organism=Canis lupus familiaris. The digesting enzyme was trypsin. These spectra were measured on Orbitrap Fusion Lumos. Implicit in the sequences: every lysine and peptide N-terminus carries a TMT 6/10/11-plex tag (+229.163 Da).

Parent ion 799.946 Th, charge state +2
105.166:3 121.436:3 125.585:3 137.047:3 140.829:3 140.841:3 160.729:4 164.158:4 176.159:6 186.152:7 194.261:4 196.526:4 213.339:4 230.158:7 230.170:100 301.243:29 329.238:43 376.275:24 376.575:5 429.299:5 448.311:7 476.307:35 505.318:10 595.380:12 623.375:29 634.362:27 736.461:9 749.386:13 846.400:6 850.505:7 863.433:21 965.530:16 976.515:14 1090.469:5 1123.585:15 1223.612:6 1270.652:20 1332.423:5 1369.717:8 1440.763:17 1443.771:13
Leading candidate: VFFINDEEK (99%)
Modified residues: only the fixed ones
Chemical formula: C69[13C]8H117N13[15N]2O21
Observed mass: 1597.877 Da
Residues the ladder does not order: none
Fragment assignments: y1 = 376.275, y2 = 505.318, y3 = 634.362, y4 = 749.386, y5 = 863.433, y6 = 976.515, y7 = 1123.585, y8 = 1270.652, b1 = 329.238, b2 = 476.307, b3 = 623.375, b4 = 736.461, b5 = 850.505, b6 = 965.530, b8 = 1223.612, y5-17 = 846.400, a1 = 301.243, a2 = 448.311, a3 = 595.380, intact tag = 230.170